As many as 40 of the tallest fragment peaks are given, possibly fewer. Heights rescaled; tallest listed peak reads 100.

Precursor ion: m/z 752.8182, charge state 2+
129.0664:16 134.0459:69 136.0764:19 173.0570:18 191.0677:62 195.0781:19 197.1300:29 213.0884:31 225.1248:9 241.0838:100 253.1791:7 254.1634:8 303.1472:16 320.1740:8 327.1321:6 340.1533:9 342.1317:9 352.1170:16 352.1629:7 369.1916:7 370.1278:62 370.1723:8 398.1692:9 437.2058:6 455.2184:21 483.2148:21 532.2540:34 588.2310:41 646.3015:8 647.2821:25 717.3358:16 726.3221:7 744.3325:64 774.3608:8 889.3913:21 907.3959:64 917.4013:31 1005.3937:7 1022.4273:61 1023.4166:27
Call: [-17.0265]-QEEIDYRPDGGAGD [confident]
Modified residues: cyclisation to pyroglutamate on the N-terminus | Calculated mass: 1503.6114 Da | Error: +7.0 ppm | Explained intensity: 81% | Protein match: Chloride channel CLIC-like protein 1 (CLCC1, Q96S66) | Residues whose order the peaks leave open: Q1-E2, P8-A12
Fragment ions: GA internal = 129.07, y1 = 134.05, immonium Y = 136.08, y2-H2O = 173.06, y2 = 191.07, a2 = 213.09, b2 = 241.08, RP internal = 254.16, YR internal = 320.17, PDGG internal = 327.13, a3 = 342.13, b3-H2O = 352.12, RPD internal = 369.19, b3 = 370.13, PDGGA internal = 398.17, a4 = 455.22, b4 = 483.21, DYRP internal = 532.25, y7 = 588.23, y8-H2O = 726.32, y8 = 744.33, y9-H2O = 889.39, y9 = 907.40, b7 = 917.40, y10-NH3 = 1005.39, y10 = 1022.43

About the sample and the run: Organism(s): Homo sapiens. Spectra were acquired by HCD fragmentation.